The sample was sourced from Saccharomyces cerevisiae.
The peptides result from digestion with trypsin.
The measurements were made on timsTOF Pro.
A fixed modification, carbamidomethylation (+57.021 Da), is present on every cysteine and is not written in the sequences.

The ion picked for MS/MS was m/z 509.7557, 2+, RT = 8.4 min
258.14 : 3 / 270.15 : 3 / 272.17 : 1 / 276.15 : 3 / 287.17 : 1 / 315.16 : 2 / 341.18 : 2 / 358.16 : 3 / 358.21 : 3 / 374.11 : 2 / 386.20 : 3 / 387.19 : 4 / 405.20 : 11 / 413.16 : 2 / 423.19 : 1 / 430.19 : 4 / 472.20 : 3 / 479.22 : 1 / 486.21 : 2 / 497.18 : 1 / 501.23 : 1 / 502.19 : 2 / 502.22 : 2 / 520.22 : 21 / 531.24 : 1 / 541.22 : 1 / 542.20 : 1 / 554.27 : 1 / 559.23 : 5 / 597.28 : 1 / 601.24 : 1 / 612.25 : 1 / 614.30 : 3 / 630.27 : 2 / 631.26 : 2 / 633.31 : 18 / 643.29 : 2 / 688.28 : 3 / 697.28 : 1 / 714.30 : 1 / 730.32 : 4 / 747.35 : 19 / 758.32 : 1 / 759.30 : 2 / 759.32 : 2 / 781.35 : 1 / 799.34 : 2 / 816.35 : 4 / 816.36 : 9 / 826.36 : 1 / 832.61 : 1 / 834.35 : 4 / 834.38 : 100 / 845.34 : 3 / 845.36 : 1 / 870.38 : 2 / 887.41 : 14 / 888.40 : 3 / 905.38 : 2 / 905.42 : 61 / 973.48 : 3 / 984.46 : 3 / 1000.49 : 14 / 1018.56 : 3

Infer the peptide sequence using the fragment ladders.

For the precursor at m/z 509.7557 in charge state 2+, the neutral mass is 1017.497 Da.

The y series is read from the C-terminus and starts from water plus a proton (19.018):
y2 276.15: +257.13 = a mass that would fit A + W, or E + K, or R + T
y3 405.20: +129.05 = E
y4 520.22: +115.02 = D
y5 633.31: +113.09 = L/I
y6 747.35: +114.04 = N
y7 834.38: +87.03 = S
y8 905.42: +71.04 = A
Beyond the last y ion, up to the whole peptide (MH+): 113.08 = L/I

From these steps alone: LASNLDE<gap 257.13>. Leu and Ile weigh the same, so both are written L.

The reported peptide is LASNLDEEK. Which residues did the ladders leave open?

- EK: calculated 257.138, observed 257.13
Calculated mass 1017.498 Da; observed 1017.497 Da.

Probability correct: 0.99
What each peak is: y2-H2O+ = 258.14, y2+ = 276.15, internal SNL = 315.16, internal LDE = 358.16, a4+ = 358.21, b4+ = 386.20, y3-H2O+ = 387.19, y3+ = 405.20, internal SNLD = 430.19, internal NLDE = 472.20, y4-H2O+ = 502.22, y4+ = 520.22, y5+ = 633.31, y6-NH3+ = 730.32, y6+ = 747.35, y7+ = 834.38, y8-H2O+ = 887.41, y8-NH3+ = 888.40, y8+ = 905.42